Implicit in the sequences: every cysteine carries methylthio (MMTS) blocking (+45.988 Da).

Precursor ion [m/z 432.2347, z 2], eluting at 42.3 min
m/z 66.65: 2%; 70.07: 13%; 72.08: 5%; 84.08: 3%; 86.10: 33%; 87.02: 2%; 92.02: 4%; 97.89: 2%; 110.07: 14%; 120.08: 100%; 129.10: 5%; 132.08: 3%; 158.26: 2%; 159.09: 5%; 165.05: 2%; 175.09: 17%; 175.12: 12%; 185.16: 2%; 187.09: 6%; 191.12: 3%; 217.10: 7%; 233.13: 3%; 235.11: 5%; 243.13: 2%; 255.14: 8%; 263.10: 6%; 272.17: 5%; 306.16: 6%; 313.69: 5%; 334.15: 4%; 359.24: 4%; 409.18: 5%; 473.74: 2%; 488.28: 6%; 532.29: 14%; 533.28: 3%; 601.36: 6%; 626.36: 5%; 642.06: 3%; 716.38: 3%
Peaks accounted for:
ion	m/z
y1+	175.12
y3+	359.24
y4+	488.28
y5+	601.36
b2+	263.10
a2+	235.11
internal-LE	243.13
L/I immonium	86.10
F immonium	120.08
ID: FDLELAR
Match probability: 0.99
Not ruled out: n/a
Modifications: none
Formula: C39H62N10O12
Calculated monoisotopic mass: 862.4549 Da
Error: -0.0 ppm
Share of listed intensity explained: 52%
Backbone bonds with an ion: 4 of 6
Observed mass: 862.455 Da

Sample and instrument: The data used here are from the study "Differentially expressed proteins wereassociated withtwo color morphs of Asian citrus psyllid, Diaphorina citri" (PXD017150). The analysed material came from Diaphorina citri. The protease used was trypsin. Analysis was carried out on Q Exactive.